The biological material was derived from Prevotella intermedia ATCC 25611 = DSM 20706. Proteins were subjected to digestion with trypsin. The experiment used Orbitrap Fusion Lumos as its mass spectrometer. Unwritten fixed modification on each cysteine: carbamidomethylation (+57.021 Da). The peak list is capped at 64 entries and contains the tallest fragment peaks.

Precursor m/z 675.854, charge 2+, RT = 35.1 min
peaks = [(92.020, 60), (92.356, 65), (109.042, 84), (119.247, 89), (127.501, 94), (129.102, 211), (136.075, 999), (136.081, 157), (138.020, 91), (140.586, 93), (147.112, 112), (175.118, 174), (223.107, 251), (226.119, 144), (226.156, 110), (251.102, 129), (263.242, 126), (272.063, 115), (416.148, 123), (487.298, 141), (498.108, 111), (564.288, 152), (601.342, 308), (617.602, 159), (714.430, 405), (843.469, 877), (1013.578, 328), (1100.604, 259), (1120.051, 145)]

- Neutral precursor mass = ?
  Computed: 1349.693 Da. Method: (m/z − 1.00728) × 2.

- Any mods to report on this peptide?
  No modifications to list.

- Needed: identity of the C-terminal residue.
  R, that is, arginine.

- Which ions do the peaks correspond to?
  175.118 y1, 487.298 y4, 601.342 y5, 714.430 y6, 843.469 y7, 1013.578 y9, 1100.604 y10, 251.102 b2, 223.107 a2, 136.075 Y immonium

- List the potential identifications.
  YSSGIELNAIQR
Confidence: 99%

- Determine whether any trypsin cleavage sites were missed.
  No.

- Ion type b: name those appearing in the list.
  b2.